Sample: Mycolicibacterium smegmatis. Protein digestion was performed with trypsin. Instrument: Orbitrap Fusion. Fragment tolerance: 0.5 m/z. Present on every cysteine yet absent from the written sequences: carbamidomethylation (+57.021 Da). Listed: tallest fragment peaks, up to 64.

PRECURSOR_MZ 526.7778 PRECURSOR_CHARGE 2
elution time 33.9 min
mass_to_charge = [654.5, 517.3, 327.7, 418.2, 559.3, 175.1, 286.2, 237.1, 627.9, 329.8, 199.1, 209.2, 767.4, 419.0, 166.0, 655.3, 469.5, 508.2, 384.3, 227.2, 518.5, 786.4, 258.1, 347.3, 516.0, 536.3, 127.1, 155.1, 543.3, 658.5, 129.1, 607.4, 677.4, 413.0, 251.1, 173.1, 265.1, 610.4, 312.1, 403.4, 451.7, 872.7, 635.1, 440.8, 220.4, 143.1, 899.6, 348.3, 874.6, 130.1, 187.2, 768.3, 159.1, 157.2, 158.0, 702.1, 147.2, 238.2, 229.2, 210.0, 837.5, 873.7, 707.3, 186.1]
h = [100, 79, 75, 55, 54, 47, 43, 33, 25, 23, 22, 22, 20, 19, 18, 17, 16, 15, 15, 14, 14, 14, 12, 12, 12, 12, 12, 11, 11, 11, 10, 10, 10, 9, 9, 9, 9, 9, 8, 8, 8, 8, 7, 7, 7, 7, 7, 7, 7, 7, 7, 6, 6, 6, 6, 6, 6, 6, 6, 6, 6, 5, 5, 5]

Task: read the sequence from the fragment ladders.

The precursor m/z of 526.7778 at charge 2+ translates to a neutral mass of 1051.541 Da.

The y-ion series, read from the C-terminus, with a start of 19.018 (water plus a proton):
y1 175.1: +156.1 = R
y3 347.3: +172.2 = possibly A + T, or D + G
y4 418.2: +70.9 = A
y5 517.3: +99.1 = V
y6 654.5: +137.2 = H
y7 767.4: +112.9 = L/I
From the last y ion to the intact peptide (MH+): 285.1 = possibly E + R, or V + W

For the b series, read from the N-terminus and start from a proton (1.007):
b2 173.1: +172.1 = possibly A + T, or D + G
b3 286.2: +113.1 = L/I
b5 536.3: +250.1 = possibly H + L/I, or S + Y

Sequence with mass gaps: [172.1 Da]LLHVA[172.2 Da]R. Each L may be isoleucine.

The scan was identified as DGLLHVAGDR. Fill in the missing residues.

DG accounts for the 172.1 gap (calc. 172.048).
GD accounts for the 172.2 gap (calc. 172.048).
The whole peptide comes to 1051.541 Da, against 1051.541 measured.

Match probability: 0.99
Peak annotations: y6 654.5, y5 517.3, y6²⁺ 327.7, y4 418.2, y1 175.1, b3 286.2, y7 767.4, y4 isotope 419.0, y6 isotope 655.3, y9²⁺ 469.5, y7²⁺ 384.3, y5 isotope 518.5, a3 258.1, y3 347.3, b5 536.3, b2-H2O 155.1, a6 607.4, b2 173.1, y8²⁺ 440.8, y7 isotope 768.3, y1-H2O 157.2